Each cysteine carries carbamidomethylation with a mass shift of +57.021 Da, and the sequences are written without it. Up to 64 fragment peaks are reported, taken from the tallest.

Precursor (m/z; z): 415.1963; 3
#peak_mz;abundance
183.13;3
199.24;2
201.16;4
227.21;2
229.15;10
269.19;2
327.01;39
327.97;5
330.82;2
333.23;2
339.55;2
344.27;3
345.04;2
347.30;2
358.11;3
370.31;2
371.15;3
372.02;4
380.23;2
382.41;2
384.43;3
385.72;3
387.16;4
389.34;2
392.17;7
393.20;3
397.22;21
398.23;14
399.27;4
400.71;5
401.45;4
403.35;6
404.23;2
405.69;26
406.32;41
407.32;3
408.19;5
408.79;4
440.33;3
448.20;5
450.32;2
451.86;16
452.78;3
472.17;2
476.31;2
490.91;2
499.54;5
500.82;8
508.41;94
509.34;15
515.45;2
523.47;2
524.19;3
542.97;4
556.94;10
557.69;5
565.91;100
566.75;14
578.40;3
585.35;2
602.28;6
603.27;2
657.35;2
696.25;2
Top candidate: IDLSHQEMDR (confidence 0.80)
Ions assigned: 201.16 -> a2 | 229.15 -> b2 | 451.86 -> y7++ | 508.41 -> y8++ | 556.94 -> y9-H2O++ | 565.91 -> y9++

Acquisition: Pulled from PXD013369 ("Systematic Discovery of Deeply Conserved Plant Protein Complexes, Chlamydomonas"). Organism: Chlamydomonas reinhardtii. Protease used: trypsin. Fragmentation technique: CID. Low-resolution MS/MS; allow 0.5 m/z on fragment masses.